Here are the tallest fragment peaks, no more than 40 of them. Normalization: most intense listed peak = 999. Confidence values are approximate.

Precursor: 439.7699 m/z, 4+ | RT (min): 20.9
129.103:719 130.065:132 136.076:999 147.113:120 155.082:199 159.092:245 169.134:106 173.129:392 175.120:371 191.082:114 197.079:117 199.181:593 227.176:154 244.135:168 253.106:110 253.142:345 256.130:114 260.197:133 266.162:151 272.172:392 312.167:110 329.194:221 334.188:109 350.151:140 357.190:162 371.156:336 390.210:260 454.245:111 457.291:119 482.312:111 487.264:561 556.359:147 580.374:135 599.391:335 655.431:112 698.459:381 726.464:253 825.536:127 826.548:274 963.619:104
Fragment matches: 175.120 [y1]; 272.172 [y2]; 599.391 [y5]; 698.459 [y6]; 826.548 [y7]; 963.619 [y8]; 482.312 [y8 2+]; 580.374 [y10 2+]; 227.176 [b2]; 199.181 [a2]; 256.130 [int(PGT)]; 334.188 [int(PVH)]; 371.156 [int(PGTD)]
Call: LLPGTDPVHKVTIIPR
Estimated confidence: near certain, 99%
Other contenders: -
Modified residues: none | Formula: C81H138N22O21 | Mass error: +5.6 ppm | Intensity explained: 35% | Backbone bonds with an ion: 8 of 15 | Protein's organism: Nitrospira moscoviensis
Probable co-eluting peptide: GKGNPEYWVAVVKPGR (4+, m/z 439.99): 329.194 [y3]; 357.190 [b4]; 454.245 [b5]; 457.291 [y4]; 556.359 [y5]; 655.431 [y6]; 726.464 [y7]; 825.536 [y8]

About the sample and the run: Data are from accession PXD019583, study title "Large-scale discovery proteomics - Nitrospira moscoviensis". Taxonomy: Nitrospira moscoviensis. Sample conditions: strain: M-1; genome: NZ_CP011801.1; material: cells; medium: NOB mineral salts medium with nitrite; setting: membrane bioreactor, steady state; extract: membrane protein fraction (DDM solubilised). Proteins were subjected to digestion with trypsin. Note that the instrument was Q Exactive.